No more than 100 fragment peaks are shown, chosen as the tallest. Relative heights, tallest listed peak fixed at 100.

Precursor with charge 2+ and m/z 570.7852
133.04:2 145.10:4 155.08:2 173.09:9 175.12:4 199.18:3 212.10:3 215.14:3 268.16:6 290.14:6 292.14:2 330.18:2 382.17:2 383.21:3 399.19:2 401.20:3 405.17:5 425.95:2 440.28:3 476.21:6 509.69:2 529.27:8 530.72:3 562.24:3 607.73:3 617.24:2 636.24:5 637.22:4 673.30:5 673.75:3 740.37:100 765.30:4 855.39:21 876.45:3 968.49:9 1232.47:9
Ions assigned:
| m/z | ion |
|---|---|
| 175.12 | y1 +R |
| 529.27 | y4 +PEQ |
| 740.37 | y6 +PN |
| 855.39 | y7 +D |
| 173.09 | b2 +AT |
| 401.20 | b4 +ID |
| 155.08 | b2-H2O |
| 268.16 | b3-H2O |
| 145.10 | a2 |
| 212.10 | int. PN |
Sequence: ATIDPNPEQR
Posterior probability: 0.99
Modifications: none
Chemical formula: C47H77N15O18
Calculated monoisotopic mass: 1139.5571 Da
Bonds covered: 5 of 9
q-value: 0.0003
Source protein: GH01576p (msk, Q86NK4)
Protein positions: 12-21

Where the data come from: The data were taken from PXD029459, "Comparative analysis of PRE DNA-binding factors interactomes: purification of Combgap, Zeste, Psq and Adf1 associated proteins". Sample from Drosophila melanogaster. Experimental condition: strain: S2 cells; material: nuclear extract; extract: immunoprecipitation eluate. Proteins were proteolysed with trypsin. The data come from Orbitrap Fusion Lumos.